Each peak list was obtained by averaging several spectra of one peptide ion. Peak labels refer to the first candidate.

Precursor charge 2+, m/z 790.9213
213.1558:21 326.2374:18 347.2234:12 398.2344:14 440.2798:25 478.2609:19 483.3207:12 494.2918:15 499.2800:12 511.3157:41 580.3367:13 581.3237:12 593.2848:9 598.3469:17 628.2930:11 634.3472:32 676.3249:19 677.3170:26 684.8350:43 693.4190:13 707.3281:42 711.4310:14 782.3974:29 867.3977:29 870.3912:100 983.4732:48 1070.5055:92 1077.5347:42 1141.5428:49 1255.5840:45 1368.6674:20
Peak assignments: y3 +SLK (347.2234), y4 +M (478.2609), y5 +D (593.2848), y6 +N (707.3281), y7 +Y (870.3912), y8 +L (983.4732), y9 +S (1070.5055), y10 +A (1141.5428), y11 +N (1255.5840), y11^2+ (628.2930), y12 +L (1368.6674), y12^2+ (684.8350), b2 +LV (213.1558), b3 +L (326.2374), b4 +N (440.2798), b5 +A (511.3157), b6 +S (598.3469), b7 +L (711.4310), y12-NH3^2+ (676.3249), b5-NH3 (494.2918), b6-H2O (580.3367), b6-NH3 (581.3237), b7-H2O (693.4190), a5 (483.3207), parent-NH3^2+ (782.3974), int VLNA (398.2344)
Candidates:
- LVLNASLYNDMSLK (0.99)
PTMs: none
Matched intensity: 84%
Order not shown by the fragments: L1-V2, S12-K14

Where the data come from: Sample: Zea mays. Frag. method: CID.